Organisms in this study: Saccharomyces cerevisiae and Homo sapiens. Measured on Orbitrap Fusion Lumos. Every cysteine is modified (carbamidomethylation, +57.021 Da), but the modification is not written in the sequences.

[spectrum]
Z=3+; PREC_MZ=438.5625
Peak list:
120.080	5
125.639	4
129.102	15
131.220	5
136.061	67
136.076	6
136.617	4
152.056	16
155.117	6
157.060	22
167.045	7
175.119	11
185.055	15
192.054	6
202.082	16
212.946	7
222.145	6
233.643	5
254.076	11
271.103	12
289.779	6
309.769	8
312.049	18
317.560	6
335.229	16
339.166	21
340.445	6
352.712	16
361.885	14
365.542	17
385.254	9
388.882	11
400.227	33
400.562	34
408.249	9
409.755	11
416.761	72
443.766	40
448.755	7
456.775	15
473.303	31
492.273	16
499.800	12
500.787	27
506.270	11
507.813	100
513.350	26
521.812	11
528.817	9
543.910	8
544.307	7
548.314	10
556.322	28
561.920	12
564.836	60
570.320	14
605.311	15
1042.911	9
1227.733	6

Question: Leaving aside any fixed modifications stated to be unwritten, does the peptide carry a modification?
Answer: Yes, it is modified: phosphorylation on S3.

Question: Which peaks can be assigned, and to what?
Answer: 513.350 y4, 335.229 y5 2+ +R, 416.761 y6 2+ +Y, 473.303 y7 2+ +I, 202.082 b2 +SN, 129.102 y1-H2O, 408.249 y6-NH3 2+, 507.813 y8-H3PO4 2+, 564.836 y9-H3PO4 2+, 605.311 y9-NH3 2+, 185.055 b2-NH3, 271.103 b3-H3PO4, 136.076 imm(Y)

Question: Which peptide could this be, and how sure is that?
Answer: SNS(ph)IYRPIRK
Posterior probability: 0.99

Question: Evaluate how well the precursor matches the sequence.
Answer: The calculated m/z is 438.5624, so the error is +0.3 ppm.